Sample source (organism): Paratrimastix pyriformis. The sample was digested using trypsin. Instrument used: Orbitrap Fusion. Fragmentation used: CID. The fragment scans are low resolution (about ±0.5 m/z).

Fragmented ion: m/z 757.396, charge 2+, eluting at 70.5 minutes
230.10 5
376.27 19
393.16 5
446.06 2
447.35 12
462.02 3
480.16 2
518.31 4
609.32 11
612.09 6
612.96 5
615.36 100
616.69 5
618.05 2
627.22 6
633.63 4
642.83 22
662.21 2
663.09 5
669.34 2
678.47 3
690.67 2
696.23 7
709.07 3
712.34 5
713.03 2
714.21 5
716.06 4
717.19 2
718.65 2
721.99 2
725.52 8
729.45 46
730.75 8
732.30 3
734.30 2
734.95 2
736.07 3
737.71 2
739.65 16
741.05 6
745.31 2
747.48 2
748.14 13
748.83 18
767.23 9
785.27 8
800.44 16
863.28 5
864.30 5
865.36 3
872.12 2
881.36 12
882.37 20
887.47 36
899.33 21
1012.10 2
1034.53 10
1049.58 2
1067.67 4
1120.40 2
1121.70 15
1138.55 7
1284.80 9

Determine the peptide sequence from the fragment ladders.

The precursor's neutral mass is 1512.777 Da, given m/z 757.396 and charge 2+.

Starting from water plus a proton (19.018), the y series reads from the C-terminus:
y1 376.27: +357.25 = K(+229.16)
y2 447.35: +71.08 = A
y3 518.31: +70.96 = A
y4 615.36: +97.05 = P
y5 729.45: +114.09 = N
y6 800.44: +70.99 = A
y7 887.47: +87.03 = S
y8 1034.53: +147.06 = F
y9 1121.70: +87.17 = S
y10 1284.80: +163.10 = Y
From the final y ion to the whole peptide (MH+): 228.98 = possibly D + N, or Q + T (order not shown)

Reading the b ions from the N-terminus, with a proton (1.007) as the start:
b2 230.10: +229.09 = possibly D + N, or Q + T (order not shown)
b3 393.16: +163.06 = Y
b4 480.16: +87.00 = S
b5 627.22: +147.06 = F
b6 714.21: +86.99 = S
b7 785.27: +71.06 = A
b8 899.33: +114.06 = N
b(n) 1138.55: +239.22 = an open gap
Delta (MH+ - H2O - last b): 357.22 = K(+229.16)

Partial sequence: <229.09>YSFSANPAAK[TMT6plex].

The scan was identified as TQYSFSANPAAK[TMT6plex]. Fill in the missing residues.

229.09 Da is TQ, whose residues add up to 229.106.
The whole peptide comes to 1512.778 Da, against 1512.777 measured.

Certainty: very strong, 99%
Annotated peaks:
* 376.27 = y1
* 447.35 = y2
* 518.31 = y3
* 615.36 = y4
* 729.45 = y5
* 800.44 = y6
* 887.47 = y7
* 1034.53 = y8
* 1121.70 = y9
* 1284.80 = y10
* 642.83 = y10++
* 230.10 = b2
* 393.16 = b3
* 480.16 = b4
* 627.22 = b5
* 714.21 = b6
* 785.27 = b7
* 899.33 = b8
* 1138.55 = b11
* 712.34 = y5-NH3
* 609.32 = b5-H2O
* 696.23 = b6-H2O
* 767.23 = b7-H2O
* 881.36 = b8-H2O
* 882.37 = b8-NH3
* 1049.58 = b10-H2O
* 1120.40 = b11-H2O
* 748.14 = parent-H2O++